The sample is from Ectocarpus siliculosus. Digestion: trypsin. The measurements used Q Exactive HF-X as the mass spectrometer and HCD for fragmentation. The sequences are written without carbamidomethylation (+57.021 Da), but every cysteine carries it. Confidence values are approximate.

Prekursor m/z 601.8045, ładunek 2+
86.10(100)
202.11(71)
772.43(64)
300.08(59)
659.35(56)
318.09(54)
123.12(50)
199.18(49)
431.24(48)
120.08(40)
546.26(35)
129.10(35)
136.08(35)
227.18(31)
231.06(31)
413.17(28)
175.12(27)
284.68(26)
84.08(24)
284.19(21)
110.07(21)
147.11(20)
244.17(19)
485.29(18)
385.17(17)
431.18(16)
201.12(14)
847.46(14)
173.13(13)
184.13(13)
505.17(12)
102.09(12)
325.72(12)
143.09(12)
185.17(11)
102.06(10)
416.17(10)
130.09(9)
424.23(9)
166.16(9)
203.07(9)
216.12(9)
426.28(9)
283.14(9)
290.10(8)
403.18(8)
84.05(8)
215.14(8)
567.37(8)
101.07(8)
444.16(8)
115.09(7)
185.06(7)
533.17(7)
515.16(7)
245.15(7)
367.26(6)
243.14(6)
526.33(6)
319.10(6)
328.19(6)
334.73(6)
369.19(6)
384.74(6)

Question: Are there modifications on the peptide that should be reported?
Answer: No reportable modification.

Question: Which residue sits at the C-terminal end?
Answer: That is arginine (R).

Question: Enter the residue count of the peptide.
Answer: It has 12 residues.

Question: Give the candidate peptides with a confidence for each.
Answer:
* DDSIILDGAGAR 99%

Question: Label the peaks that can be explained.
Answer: 86.10 (imm(L/I)); 173.13 (internal-SI-CO); 175.12 (y_1); 199.18 (internal-II-CO); 201.12 (internal-SI); 203.07 (a_2); 227.18 (internal-II); 231.06 (b_2); 290.10 (a_3); 300.08 (b_3-H2O); 318.09 (b_3); 403.18 (a_4); 413.17 (b_4-H2O); 431.18 (b_4); 431.24 (y_5); 546.26 (y_6); 659.35 (y_7); 772.43 (y_8)

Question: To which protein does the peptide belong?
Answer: Uncharacterized protein (Esi_0161_0060, D7FLV5), residues 350 to 361.